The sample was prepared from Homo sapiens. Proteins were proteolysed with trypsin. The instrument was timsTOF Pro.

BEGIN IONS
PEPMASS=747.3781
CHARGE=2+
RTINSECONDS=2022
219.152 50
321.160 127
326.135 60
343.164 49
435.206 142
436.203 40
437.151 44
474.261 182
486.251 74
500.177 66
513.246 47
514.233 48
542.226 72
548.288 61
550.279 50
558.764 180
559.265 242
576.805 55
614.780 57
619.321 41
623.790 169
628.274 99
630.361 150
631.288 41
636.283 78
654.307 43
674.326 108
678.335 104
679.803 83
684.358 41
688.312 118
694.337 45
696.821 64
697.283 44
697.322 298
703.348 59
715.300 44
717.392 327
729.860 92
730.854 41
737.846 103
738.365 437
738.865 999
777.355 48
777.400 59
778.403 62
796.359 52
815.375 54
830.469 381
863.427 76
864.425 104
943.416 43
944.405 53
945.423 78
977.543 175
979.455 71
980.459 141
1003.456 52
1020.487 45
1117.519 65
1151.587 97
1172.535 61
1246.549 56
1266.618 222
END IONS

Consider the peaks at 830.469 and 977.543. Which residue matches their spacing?
Gap: 147.074 | Match: phenylalanine (F) | Residue mass: 147.068

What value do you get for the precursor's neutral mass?
It is 1492.742 Da, since (m/z − 1.00728) × 2 gives that value.

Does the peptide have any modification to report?
Yes. Reportable: propionamide on C4.

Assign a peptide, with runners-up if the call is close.
QVDC[+71.0371]FLSRPTEK
P(correct): 0.99

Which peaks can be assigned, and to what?
738.865 = parent-NH3^2+; 738.365 = parent-H2O^2+; 830.469 = y7; 717.392 = y6; 1266.618 = y10; 474.261 = y4; 977.543 = y8; 630.361 = y5; 435.206 = C[+71.0371]FL internal; 674.326 = b11^2+; 1151.587 = y9; 500.177 = b4-NH3; 326.135 = b3-NH3; 1003.456 = b8-NH3; 550.279 = b9-H2O^2+; 343.164 = b3; 777.355 = b6; 1020.487 = b8; 437.151 = DC[+71.0371]F internal

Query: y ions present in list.
y4, y5, y6, y7, y8, y9 and y10.

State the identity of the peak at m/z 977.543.
The peak at m/z 977.543 is assigned to y8, which represents the last 8 residues (FLSRPTEK), charge 1+.

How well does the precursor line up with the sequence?
The theoretical value, m/z 747.3745, yields a relative error of +4.8 ppm.